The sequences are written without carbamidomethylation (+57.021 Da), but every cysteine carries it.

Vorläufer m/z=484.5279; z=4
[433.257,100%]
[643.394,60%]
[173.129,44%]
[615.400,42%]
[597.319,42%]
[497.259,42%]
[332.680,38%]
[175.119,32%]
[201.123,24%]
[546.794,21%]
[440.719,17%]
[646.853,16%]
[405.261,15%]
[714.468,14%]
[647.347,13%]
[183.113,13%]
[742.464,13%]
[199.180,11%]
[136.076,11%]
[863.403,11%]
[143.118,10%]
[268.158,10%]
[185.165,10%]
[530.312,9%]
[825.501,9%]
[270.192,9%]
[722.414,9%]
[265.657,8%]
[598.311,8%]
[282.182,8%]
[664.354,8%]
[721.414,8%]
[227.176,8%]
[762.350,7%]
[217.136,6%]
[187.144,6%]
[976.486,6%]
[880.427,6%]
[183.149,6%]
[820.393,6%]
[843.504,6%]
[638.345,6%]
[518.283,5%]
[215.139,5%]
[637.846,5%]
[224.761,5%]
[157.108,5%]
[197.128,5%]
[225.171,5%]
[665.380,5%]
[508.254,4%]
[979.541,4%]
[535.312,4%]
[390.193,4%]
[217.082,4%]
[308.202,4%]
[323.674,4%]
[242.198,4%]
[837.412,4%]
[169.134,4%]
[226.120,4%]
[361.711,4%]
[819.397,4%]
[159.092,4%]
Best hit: RIYPIVTVITDEGFRR
Confidence: 0.99
Theoretical neutral mass: 1934.0738 Da; Precursor error: +4.5 ppm; Explained intensity: 82%; Bonds covered: 12 of 15; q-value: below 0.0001; Neutral mass: 1934.082 Da; Stretches of unproven order: R1-I2, G13-R15
Peak annotations: y1 = 175.12 | y4 = 535.31 | y4²⁺ = 268.16 | y5 = 664.35 | y5²⁺ = 332.68 | y6²⁺ = 390.19 | y7 = 880.43 | y7²⁺ = 440.72 | y8²⁺ = 497.26 | y9²⁺ = 546.79 | y10²⁺ = 597.32 | y11²⁺ = 646.85 | b2 = 270.19 | b3 = 433.26 | b4 = 530.31 | b4²⁺ = 265.66 | b5 = 643.39 | b6 = 742.46 | b7 = 843.50 | y1-H2O = 157.11 | y4-NH3 = 518.28 | y5-H2O²⁺ = 323.67 | y6-NH3 = 762.35 | y7-NH3 = 863.40 | y8-NH3 = 976.49 | y11-H2O²⁺ = 637.85 | y11-NH3²⁺ = 638.35 | b7-H2O = 825.50 | a2 = 242.20 | a3 = 405.26 | a5 = 615.40 | a6 = 714.47 | internal VT-CO = 173.13 | internal VT-H2O = 183.11 | internal IT-CO = 187.14 | internal IT-H2O = 197.13 | internal VT = 201.12 | internal IT = 215.14 | internal TD = 217.08 | imm(Y) = 136.08

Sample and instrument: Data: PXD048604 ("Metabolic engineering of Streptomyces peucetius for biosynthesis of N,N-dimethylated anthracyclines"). Taxonomy: Streptomyces peucetius subsp. caesius. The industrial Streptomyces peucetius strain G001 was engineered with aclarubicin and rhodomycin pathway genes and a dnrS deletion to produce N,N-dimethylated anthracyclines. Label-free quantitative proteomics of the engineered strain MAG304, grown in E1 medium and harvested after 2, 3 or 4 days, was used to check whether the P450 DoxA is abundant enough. Digest: trypsin. Data were collected with HCD fragmentation on Q Exactive HF.